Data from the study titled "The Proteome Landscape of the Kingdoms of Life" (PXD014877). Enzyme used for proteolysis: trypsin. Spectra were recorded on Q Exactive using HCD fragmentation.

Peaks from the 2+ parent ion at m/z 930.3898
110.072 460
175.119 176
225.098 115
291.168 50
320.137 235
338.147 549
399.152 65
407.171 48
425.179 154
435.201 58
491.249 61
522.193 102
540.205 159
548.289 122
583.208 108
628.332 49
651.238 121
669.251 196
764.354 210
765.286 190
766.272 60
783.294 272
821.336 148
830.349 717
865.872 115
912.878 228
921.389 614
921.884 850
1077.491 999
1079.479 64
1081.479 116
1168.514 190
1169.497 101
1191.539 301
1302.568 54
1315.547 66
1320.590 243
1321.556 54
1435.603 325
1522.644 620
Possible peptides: {"EAHSDENPSESELMER": "99%"}
Formula: C73H114N22O33S
Intensity explained: 88%
Backbone bonds with an ion: 11 of 15
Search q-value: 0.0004
From protein: Rho guanine nucleotide exchange factor 12 (ARHGEF12, A0A8V1A4M4)
Location: 1431-1446
Ion assignments: 110.07 -> imm. H, 175.12 -> y1, 225.10 -> HS internal, 320.14 -> b3-H2O, 338.15 -> b3, 407.17 -> b4-H2O, 425.18 -> b4, 435.20 -> y3, 522.19 -> b5-H2O, 540.21 -> b5, 548.29 -> y4, 651.24 -> b6-H2O, 669.25 -> b6, 764.35 -> y6, 765.29 -> b7-H2O, 766.27 -> b7-NH3, 783.29 -> b7, 821.34 -> y14-H2O²⁺, 830.35 -> y14²⁺, 865.87 -> y15²⁺, 921.39 -> parent-H2O²⁺, 921.88 -> parent-NH3²⁺, 1077.49 -> y9, 1191.54 -> y10, 1302.57 -> y11-H2O, 1320.59 -> y11, 1435.60 -> y12, 1522.64 -> y13